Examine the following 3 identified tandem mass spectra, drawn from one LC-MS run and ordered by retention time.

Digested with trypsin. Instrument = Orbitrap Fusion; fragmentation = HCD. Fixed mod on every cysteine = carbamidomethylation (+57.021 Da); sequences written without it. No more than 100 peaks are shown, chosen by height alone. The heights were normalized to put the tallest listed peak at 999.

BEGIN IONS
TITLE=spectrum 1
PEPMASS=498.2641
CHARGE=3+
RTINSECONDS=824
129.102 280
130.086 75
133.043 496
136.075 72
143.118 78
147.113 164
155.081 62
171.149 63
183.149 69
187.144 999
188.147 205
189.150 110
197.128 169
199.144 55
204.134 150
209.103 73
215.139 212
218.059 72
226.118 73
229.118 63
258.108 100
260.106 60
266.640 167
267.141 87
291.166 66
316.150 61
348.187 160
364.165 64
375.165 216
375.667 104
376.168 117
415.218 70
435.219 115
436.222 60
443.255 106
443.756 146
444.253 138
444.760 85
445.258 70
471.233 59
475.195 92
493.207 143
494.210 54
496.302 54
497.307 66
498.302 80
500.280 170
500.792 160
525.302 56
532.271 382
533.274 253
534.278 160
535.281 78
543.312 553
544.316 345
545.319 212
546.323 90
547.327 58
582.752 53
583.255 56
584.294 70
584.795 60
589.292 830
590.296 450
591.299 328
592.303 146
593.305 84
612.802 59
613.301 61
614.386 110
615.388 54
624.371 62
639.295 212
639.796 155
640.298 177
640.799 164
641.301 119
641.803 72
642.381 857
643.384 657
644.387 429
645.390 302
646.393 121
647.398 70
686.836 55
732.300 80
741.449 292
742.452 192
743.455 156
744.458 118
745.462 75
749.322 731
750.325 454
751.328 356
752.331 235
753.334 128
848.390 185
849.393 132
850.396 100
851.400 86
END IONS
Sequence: KSEVVVVCGPSGSGK isolated at M+3
P(correct): 99%
PTMs: only the fixed ones | Theoretical neutral mass: 1488.7606 Da | Observed mass: 1491.770 Da (M+3 peak)
Matched peaks: 129.102 is y1-H2O, 130.086 is y1-NH3, 133.043 is immonium C(cam), 147.113 is y1, 155.081 is internal GP, 171.149 is internal VV-CO, 199.144 is internal VV, 204.134 is y2, 218.059 is internal CG, 229.118 is internal EV, 260.106 is internal VC, 266.640 is y6²⁺, 267.141 is y6²⁺ 13C, 291.166 is y3, 316.150 is internal SEV, 348.187 is y4, 375.165 is y8²⁺, 375.667 is y8²⁺ 13C, 376.168 is y8²⁺ 13C2, 415.218 is internal SEVV, 435.219 is y5, 436.222 is y5 13C, 525.302 is b5-H2O, 532.271 is y6, 533.274 is y6 13C, 534.278 is y6 13C2, 535.281 is y6 13C3, 543.312 is b5, 544.316 is b5 13C, 545.319 is b5 13C2, 546.323 is b5 13C3, 589.292 is y7, 590.296 is y7 13C, 591.299 is y7 13C2, 592.303 is y7 13C3, 614.386 is a6, 615.388 is a6 13C, 624.371 is b6-H2O, 642.381 is b6, 643.384 is b6 13C, 644.387 is b6 13C2, 645.390 is b6 13C3, 732.300 is y8-NH3, 741.449 is b7, 742.452 is b7 13C, 743.455 is b7 13C2, 744.458 is b7 13C3, 749.322 is y8, 750.325 is y8 13C, 751.328 is y8 13C2, 752.331 is y8 13C3, 848.390 is y9, 849.393 is y9 13C, 850.396 is y9 13C2, 851.400 is y9 13C3

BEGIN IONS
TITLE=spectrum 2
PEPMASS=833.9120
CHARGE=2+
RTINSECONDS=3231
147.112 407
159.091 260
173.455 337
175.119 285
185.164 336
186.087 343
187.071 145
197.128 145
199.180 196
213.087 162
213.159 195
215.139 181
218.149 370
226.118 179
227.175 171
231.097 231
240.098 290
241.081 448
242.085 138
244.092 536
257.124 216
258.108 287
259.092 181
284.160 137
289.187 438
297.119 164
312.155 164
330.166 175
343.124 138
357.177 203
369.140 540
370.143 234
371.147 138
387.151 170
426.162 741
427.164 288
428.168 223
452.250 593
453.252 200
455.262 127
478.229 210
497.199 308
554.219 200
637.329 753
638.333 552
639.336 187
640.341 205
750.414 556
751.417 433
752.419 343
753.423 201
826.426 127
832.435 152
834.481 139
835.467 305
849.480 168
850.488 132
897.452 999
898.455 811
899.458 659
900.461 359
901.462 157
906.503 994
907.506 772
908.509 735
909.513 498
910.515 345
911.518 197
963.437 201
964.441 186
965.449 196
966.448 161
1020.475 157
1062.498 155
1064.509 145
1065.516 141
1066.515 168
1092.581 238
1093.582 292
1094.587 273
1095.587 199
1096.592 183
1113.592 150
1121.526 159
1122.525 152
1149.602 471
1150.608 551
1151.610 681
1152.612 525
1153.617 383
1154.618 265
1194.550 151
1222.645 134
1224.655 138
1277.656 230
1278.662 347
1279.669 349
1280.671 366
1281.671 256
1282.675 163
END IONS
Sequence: EEQGAGWGVIGQYAAK isolated at M+3
P(correct): 99%
PTMs: none | Theoretical neutral mass: 1662.8002 Da | Observed mass: 1665.809 Da (M+3 peak)
Matched peaks: 147.112 is y1, 159.091 is immonium W, 185.164 is internal VI-CO, 186.087 is internal QG, 213.159 is internal VI, 218.149 is y2, 231.097 is a2, 240.098 is internal EQ-H2O, 241.081 is b2-H2O, 242.085 is b2-H2O 13C, 257.124 is internal QGA, 258.108 is internal EQ, 259.092 is b2, 289.187 is y3, 369.140 is b3-H2O, 370.143 is b3-H2O 13C, 387.151 is b3, 426.162 is b4-H2O, 427.164 is b4-H2O 13C, 452.250 is y4, 453.252 is y4 13C, 497.199 is b5-H2O, 554.219 is b6-H2O, 637.329 is y6, 638.333 is y6 13C, 639.336 is y6 13C2, 640.341 is y6 13C3, 750.414 is y7, 751.417 is y7 13C, 752.419 is y7 13C2, 753.423 is y7 13C3, 849.480 is y8, 850.488 is y8 13C, 906.503 is y9, 907.506 is y9 13C, 908.509 is y9 13C2, 909.513 is y9 13C3, 1092.581 is y10, 1093.582 is y10 13C, 1094.587 is y10 13C2, 1095.587 is y10 13C3, 1149.602 is y11, 1150.608 is y11 13C, 1151.610 is y11 13C2, 1152.612 is y11 13C3, 1194.550 is b12-H2O, 1277.656 is y13, 1278.662 is y13 13C, 1279.669 is y13 13C2, 1280.671 is y13 13C3

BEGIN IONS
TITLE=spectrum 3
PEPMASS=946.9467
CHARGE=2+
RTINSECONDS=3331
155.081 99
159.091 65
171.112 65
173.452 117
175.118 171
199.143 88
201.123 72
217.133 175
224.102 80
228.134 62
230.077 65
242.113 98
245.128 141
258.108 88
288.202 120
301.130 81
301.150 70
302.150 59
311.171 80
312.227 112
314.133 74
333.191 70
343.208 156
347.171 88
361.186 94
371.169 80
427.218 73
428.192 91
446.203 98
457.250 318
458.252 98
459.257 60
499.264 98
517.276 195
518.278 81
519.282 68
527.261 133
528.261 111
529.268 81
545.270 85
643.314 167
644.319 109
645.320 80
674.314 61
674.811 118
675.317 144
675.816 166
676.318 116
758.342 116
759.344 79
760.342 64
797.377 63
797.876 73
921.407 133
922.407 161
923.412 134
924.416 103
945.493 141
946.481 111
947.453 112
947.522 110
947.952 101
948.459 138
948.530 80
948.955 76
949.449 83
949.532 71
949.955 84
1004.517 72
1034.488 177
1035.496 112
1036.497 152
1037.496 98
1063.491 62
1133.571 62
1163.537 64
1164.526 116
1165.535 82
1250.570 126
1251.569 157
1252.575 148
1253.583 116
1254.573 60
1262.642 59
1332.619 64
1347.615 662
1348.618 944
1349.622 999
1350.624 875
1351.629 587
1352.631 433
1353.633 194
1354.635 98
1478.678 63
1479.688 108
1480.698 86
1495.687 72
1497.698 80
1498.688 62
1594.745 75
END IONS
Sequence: VGSGPFPSELYDADNPAR isolated at M+1
P(correct): 99%
PTMs: none | Theoretical neutral mass: 1890.8748 Da | Observed mass: 1891.879 Da (M+1 peak)
Matched peaks: 175.118 is y1, 224.102 is internal SGP-H2O, 242.113 is internal SGP, 301.150 is b4, 302.150 is internal GPF, 314.133 is internal PSE, 343.208 is y3, 427.218 is internal PSEL, 457.250 is y4, 458.252 is y4 13C, 459.257 is y4 13C2, 517.276 is a6, 518.278 is a6 13C, 527.261 is b6-H2O, 528.261 is b6-H2O 13C, 529.268 is b6-H2O 13C2, 545.270 is b6, 643.314 is y6, 644.319 is y6 13C, 645.320 is y6 13C2, 674.314 is y12²⁺, 674.811 is y12²⁺ 13C, 675.317 is y12²⁺ 13C2, 675.816 is y12²⁺ 13C3, 758.342 is y7, 759.344 is y7 13C, 760.342 is y7 13C2, 921.407 is y8, 922.407 is y8 13C, 923.412 is y8 13C2, 924.416 is y8 13C3, 1034.488 is y9, 1035.496 is y9 13C, 1163.537 is y10, 1250.570 is y11, 1251.569 is y11 13C, 1252.575 is y11 13C2, 1253.583 is y11 13C3, 1347.615 is y12, 1348.618 is y12 13C, 1349.622 is y12 13C2, 1350.624 is y12 13C3